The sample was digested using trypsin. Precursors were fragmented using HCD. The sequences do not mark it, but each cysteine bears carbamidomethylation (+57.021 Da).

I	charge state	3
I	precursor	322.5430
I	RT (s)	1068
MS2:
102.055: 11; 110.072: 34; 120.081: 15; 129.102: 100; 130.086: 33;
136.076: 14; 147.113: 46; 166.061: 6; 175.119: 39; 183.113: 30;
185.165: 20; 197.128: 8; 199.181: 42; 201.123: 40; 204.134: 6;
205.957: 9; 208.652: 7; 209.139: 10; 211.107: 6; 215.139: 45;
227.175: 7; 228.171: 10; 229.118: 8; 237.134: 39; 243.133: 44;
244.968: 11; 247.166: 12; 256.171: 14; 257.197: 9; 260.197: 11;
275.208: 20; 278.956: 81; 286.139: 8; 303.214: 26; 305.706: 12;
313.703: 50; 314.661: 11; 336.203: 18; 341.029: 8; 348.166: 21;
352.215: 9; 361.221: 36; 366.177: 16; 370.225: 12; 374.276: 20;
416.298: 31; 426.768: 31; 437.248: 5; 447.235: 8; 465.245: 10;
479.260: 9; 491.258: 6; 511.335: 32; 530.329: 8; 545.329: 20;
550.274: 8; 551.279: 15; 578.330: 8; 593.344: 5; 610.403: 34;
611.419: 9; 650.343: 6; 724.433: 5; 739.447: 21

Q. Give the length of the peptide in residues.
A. The peptide is 8 residues long.

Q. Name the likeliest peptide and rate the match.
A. LLEVHVKK
Confidence in the match: 0.99

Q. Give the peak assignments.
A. 102.06 [imm E], 110.07 [imm H], 129.10 [y1-H2O], 130.09 [y1-NH3], 147.11 [y1], 199.18 [a2], 227.18 [b2], 256.17 [y4(2+)], 257.20 [y2-H2O], 275.21 [y2], 305.71 [y5(2+)], 336.20 [internal-VHV], 348.17 [internal-EVH-H2O], 361.22 [y6-H2O(2+)], 366.18 [internal-EVH], 370.23 [y6(2+)], 374.28 [y3], 426.77 [y7(2+)], 465.25 [internal-EVHV], 479.26 [internal-LEVH], 511.34 [y4], 610.40 [y5], 739.45 [y6]

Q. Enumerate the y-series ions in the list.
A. y1, y2, y3, y4, y5, y6 and y7.

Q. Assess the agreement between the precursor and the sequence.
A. With a calculated m/z of 322.5429, the error comes to +0.2 ppm.